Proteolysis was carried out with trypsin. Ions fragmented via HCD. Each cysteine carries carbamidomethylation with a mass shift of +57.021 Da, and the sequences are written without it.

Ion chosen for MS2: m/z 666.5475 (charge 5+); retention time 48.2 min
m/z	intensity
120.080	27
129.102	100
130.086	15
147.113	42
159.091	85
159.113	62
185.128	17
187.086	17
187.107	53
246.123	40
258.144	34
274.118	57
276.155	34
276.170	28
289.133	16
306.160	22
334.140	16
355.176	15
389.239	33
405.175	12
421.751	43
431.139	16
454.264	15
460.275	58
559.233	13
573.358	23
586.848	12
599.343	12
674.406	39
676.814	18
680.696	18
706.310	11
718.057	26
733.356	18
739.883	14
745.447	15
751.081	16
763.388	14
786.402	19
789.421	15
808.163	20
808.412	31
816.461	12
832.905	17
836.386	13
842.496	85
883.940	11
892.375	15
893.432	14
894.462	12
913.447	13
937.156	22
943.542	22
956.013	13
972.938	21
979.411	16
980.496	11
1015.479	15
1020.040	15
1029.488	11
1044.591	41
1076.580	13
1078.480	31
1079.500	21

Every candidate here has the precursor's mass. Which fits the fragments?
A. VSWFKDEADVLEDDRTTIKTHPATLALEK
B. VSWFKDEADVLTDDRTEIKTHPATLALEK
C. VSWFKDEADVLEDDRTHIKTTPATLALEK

Pick C, VSWFKDEADVLEDDRTHIKTTPATLALEK. Ion types: b and y; matched: 19 for A, 19 for B and 21 for C.

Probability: 99%
Ion assignments:
imm. F	120.080
y1-H2O	129.102
y1-NH3	130.086
y1	147.113
imm. W	159.091
a2	159.113
internal LA	185.128
b2	187.107
internal SW-CO	246.123
y2-H2O	258.144
internal SW	274.118
y2	276.155
internal FK	276.170
b3-H2O	355.176
y3	389.239
y8^2+	421.751
internal DEAD	431.139
internal PATLA	454.264
y4	460.275
y5	573.358
y11^2+	586.848
y6	674.406
y19^3+	718.057
y7	745.447
y20^3+	751.081
y21^3+	789.421
y8	842.496
y24^3+	894.462
y25^3+	937.156
y9	943.542
y18^2+	1020.040
y10	1044.591
y19^2+	1076.580
b9	1078.480